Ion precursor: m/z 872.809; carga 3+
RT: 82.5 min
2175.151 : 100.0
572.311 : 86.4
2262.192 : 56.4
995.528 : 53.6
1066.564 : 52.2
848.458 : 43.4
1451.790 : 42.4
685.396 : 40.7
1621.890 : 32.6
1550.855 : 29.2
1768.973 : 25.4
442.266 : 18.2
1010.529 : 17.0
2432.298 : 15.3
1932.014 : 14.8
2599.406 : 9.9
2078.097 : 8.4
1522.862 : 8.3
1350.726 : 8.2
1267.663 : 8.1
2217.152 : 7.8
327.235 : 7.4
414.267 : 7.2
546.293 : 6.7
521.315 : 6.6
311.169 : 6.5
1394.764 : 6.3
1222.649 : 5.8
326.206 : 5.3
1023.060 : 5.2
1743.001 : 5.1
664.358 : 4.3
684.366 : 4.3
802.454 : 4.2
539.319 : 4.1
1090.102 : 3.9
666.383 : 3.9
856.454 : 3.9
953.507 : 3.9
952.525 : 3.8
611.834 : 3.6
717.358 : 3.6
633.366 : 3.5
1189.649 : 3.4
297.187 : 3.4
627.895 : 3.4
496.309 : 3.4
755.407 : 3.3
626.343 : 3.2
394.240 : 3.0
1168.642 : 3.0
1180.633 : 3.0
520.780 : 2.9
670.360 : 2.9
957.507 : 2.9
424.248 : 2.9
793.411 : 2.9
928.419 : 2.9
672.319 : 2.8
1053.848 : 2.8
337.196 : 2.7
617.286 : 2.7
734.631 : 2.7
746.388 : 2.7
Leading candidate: ALGLSPPAKPLGYEGVAFYLPTAQR
Conf.: 99%
Modified residues: none | Molecular formula: C123H190N30O33 | Monoisotopic mass: 2615.4112 Da | Explained intensity: 80% | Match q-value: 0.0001
Matched peaks: y5 at 572.311, y6 at 685.396, y7 at 848.458, y8 at 995.528, y9 at 1066.564, y11 at 1222.649, y11 2+ at 611.834, y19 at 2078.097, y20 at 2175.151, y21 at 2262.192, y23 at 2432.298, b5 at 442.266, b6 at 539.319, b13 2+ at 633.366, b14 at 1394.764, b15 at 1451.790, b16 at 1550.855, b17 at 1621.890, b18 at 1768.973, b19 at 1932.014, b20 2+ at 1023.060, b5-H2O at 424.248, b6-H2O at 521.315, b17-H2O 2+ at 802.454, b19-H2O 2+ at 957.507, a5 at 414.267, a16 at 1522.862

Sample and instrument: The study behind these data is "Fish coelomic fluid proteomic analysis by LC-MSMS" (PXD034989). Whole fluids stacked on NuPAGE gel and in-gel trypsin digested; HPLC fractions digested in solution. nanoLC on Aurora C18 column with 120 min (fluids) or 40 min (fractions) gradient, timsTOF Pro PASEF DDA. Protease for the digest: trypsin. Mass spectrometer: timsTOF Pro.